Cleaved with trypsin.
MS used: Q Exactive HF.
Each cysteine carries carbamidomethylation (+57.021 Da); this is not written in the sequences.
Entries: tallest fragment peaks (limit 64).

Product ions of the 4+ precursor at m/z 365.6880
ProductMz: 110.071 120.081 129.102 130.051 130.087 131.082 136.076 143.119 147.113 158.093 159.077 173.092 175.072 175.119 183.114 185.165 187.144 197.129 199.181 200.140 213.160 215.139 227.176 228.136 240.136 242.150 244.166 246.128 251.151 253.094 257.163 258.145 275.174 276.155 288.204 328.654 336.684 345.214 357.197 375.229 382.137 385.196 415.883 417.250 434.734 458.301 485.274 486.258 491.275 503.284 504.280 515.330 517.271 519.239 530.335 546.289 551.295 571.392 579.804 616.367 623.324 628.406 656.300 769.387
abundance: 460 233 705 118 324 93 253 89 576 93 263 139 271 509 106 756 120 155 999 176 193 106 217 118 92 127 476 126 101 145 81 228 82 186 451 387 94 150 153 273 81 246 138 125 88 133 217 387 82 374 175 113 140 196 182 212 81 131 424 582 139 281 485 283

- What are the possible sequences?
  VDSGYRVHEELR - 0.99

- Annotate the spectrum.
  y1 = 175.119 | immonium H = 110.071 | y2 = 288.204 | y9++ = 579.804 | immonium Y = 136.076 | y4 = 546.289 | y10++ = 623.324 | y10+++ = 415.883 | y3 = 417.250 | y1-NH3 = 158.093 | y8++ = 551.295

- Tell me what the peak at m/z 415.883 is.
  The signal at m/z 415.883 is annotated y10+++: the last 10 residues (SGYRVHEELR), charge 3+.

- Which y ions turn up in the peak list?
  y1, y2, y3, y4, y8, y9 and y10.